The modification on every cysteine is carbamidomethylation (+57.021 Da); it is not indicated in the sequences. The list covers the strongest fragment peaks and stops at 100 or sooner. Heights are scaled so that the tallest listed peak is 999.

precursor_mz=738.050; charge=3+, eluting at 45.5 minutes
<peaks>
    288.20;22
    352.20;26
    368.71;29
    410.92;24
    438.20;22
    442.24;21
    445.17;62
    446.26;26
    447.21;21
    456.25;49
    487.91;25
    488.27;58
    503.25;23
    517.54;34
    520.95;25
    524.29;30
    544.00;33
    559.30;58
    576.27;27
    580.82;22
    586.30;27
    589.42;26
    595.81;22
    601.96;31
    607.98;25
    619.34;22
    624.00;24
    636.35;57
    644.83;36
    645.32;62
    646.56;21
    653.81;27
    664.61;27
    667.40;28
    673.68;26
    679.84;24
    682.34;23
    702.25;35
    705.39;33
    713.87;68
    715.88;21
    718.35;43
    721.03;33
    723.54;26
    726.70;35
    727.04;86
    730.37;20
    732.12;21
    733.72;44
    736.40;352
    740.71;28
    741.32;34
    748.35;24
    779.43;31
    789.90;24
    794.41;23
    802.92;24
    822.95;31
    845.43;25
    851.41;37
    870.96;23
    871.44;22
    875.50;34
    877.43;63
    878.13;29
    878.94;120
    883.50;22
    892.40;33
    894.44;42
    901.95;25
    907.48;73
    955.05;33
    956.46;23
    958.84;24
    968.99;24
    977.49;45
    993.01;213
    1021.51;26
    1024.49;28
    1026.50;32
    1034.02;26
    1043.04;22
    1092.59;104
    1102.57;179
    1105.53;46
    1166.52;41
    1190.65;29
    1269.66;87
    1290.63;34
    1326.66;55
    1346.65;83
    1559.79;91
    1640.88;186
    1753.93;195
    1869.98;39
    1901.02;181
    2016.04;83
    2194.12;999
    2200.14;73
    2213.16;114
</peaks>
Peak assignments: 368.71 is y6^2; 456.25 is b4; 488.27 is y4; 624.00 is y16^3; 644.83 is b11-H2O^2; 645.32 is b11-NH3^2; 682.34 is b12^2; 730.37 is b13-NH3^2; 736.40 is y6; 878.94 is y15^2; 956.46 is b8-NH3; 993.01 is y17^2; 1024.49 is b18-H2O^2; 1034.02 is y18-NH3^2; 1092.59 is y10; 1102.57 is b9-H2O; 1346.65 is b12-NH3; 1559.79 is b14-H2O; 1869.98 is y16
Best match: QVDLPKEYFGEGITFINNK
Confidence in the match: 0.90
PTMs: none; Molecular formula: C102H154N24O31; Explained intensity: 27%; Backbone bonds with an ion: 7 of 18; From protein: Glutamine cyclotransferase (Fjoh_4569, A5FB48); Position in protein: 173-191; Taxon: Flavobacterium johnsoniae; Order not shown by the fragments: Q1-V2, P5-F9, G10-G12, T14-F15, I16-K19

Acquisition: Origin (species): Flavobacterium johnsoniae. Protein cleavage by trypsin. MS used: timsTOF Pro.